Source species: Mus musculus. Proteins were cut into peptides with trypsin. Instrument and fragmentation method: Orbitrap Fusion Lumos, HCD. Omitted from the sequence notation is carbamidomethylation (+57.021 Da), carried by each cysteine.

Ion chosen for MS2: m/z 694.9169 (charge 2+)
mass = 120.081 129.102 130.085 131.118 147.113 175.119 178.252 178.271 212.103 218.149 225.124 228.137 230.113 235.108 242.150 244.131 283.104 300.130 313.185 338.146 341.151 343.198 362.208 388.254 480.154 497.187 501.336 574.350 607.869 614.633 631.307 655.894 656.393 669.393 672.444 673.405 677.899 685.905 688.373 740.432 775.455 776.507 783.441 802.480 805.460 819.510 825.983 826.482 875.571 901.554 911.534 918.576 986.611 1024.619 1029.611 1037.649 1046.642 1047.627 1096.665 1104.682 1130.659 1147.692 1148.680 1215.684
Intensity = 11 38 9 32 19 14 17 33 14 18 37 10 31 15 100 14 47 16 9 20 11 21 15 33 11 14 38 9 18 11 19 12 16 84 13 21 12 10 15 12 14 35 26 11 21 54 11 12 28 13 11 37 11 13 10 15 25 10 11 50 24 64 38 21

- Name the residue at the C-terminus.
  K, lysine.

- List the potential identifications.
  LQTQVFK(+43.01)LGLAK
Estimated confidence: high, 90%
Also possible: none in contention

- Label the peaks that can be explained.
  y1 +K (147.113), y2 +A (218.149), y4 +GL (388.254), y5 +L (501.336), y6 +K(+43.01) (672.444), y7 +F (819.510), y8 +V (918.576), y9 +Q (1046.642), y10 +T (1147.692), y10++ (574.350), b2 +LQ (242.150), b3 +T (343.198), y1-H2O (129.102), y1-NH3 (130.085), y7-NH3 (802.480), y8-NH3 (901.554), y9-NH3 (1029.611), y10-NH3 (1130.659), b2-NH3 (225.124), prec-H2O++ (685.905), F immonium (120.081)

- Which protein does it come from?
  Small ribosomal subunit protein uS4 (Rps9, Q6ZWN5), residues 110 to 121.